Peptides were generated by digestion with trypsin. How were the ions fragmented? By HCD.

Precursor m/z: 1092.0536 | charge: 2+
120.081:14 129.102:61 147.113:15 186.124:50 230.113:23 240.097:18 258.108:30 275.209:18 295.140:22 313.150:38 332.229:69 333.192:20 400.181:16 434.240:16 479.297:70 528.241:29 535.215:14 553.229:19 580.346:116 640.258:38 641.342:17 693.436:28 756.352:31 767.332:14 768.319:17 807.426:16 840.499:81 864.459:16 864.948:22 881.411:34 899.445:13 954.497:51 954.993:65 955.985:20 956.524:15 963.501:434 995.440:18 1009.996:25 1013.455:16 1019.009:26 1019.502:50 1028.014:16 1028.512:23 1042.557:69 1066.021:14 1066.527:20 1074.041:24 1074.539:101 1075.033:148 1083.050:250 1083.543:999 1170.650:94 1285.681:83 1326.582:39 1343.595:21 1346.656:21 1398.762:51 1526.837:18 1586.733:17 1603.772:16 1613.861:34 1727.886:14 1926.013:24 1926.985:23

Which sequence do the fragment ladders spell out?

Precursor: m/z 1092.0536; charge: 2+; neutral mass: 2182.093 Da.

y ladder, starting at 19.018 for water plus a proton, read from the C-terminus:
y1 147.113: +128.095 = K
y2 275.209: +128.096 = K
y3 332.229: +57.020 = G
y4 479.297: +147.068 = F
y5 580.346: +101.049 = T
y6 693.436: +113.090 = L/I
y7 840.499: +147.063 = F
y9 1042.557: +202.058 = a gap that may be A + M, or D + S (this step gives no order)
y10 1170.650: +128.093 = K
y11 1285.681: +115.031 = D
y12 1398.762: +113.081 = L/I
y13 1526.837: +128.075 = Q
y14 1613.861: +87.024 = S
y15 1727.886: +114.025 = N
Taking the last y ion from MH+ leaves 455.21 = residues left unassigned

b ions: N-terminus first, starting mass one proton (1.007):
b2 258.108: +257.101 = a gap that may be A + W, or C(+57.02) + P, or E + Q (this step gives no order)
b 1013.455: +755.347 = residues left unassigned
b 1343.595: +330.140 = residues left unassigned

From b 258.108, y 1727.886 and the neutral mass: 198.11 = a gap that may be P + T (this step gives no order)

These singly charged ions give only part of the sequence: [gap 257.101][gap 198.11]NSQLDK[gap 202.058]FLTFGKK. L = Leu or Ile.

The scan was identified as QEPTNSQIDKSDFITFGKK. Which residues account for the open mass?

257.101: QE, 257.101 by calculation
198.11: PT, 198.100 by calculation
202.058: SD, 202.059 by calculation
Whole peptide: calculated 2182.091 Da, measured 2182.093.

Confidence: near certain, 99%
Explained peaks: y1 147.113, y2 275.209, y3 332.229, y4 479.297, y5 580.346, y6 693.436, y7 840.499, y9 1042.557, y10 1170.650, y11 1285.681, y12 1398.762, y13 1526.837, y14 1613.861, y14^2 807.426, y15 1727.886, y15^2 864.459, y17 1926.013, y17^2 963.501, y18^2 1028.014, b2 258.108, b9 1013.455, b12 1343.595, b14 1603.772, b18^2 1019.009, y1-18 129.102, y17-18^2 954.497, y17-17^2 954.993, y18-17^2 1019.502, b2-18 240.097, b5-17 553.229, b6-17 640.258, b7-18 767.332, b7-17 768.319, b8-17 881.411, b9-18 995.440, b12-17 1326.582, b14-17 1586.733, b18-18^2 1009.996, a2 230.113, parent-18^2 1083.050, parent-17^2 1083.543, int. GK 186.124, int. PTN-18 295.140, int. PTN 313.150, int. FGK 333.192, int. PTNS 400.181, int. TFGK 434.240, int. PTNSQ 528.241, F immonium 120.081, y18^2 M+1 1028.512